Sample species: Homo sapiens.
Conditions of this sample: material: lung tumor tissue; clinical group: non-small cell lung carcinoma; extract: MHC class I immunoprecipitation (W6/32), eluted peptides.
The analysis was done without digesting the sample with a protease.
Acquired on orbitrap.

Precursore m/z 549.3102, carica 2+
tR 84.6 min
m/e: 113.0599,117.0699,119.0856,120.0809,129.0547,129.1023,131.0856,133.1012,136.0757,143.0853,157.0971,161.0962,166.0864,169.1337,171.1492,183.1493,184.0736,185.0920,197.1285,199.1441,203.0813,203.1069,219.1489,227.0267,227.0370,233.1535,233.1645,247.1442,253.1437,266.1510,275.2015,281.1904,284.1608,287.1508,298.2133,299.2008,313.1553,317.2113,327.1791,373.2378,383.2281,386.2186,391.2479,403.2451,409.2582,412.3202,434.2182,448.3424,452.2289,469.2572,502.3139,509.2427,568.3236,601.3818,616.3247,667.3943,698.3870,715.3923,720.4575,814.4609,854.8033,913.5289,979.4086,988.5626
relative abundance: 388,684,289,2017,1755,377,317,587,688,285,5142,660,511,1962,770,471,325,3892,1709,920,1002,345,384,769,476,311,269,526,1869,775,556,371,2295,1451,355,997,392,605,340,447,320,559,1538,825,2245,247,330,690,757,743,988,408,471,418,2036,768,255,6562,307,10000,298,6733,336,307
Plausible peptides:
  SPVVVFRFF (99%)
Chemical formula: C56H80N12O11
Calculated mass: 1096.6070 Da
Precursor error: -1.0 ppm
Backbone bonds with an ion: 7 of 8
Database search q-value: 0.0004
Precursor neutral mass: 1096.606 Da
Stretches of unproven order: S1-P2
Identified fragments: 120.0809 (imm F), 157.0971 (a(2)), 166.0864 (y(1)), 169.1337 (internal PV-CO), 171.1492 (internal VV-CO), 185.0920 (b(2)), 197.1285 (internal PV), 199.1441 (internal VV), 219.1489 (internal VF-CO), 247.1442 (internal VF), 266.1510 (b(3)-H2O), 284.1608 (b(3)), 298.2133 (internal VVV), 313.1553 (y(2)), 383.2281 (b(4)), 403.2451 (internal VFR), 452.2289 (y(3)-NH3), 469.2572 (y(3)), 502.3139 (internal VVFR), 616.3247 (y(4)), 715.3923 (y(5)), 814.4609 (y(6)), 913.5289 (y(7))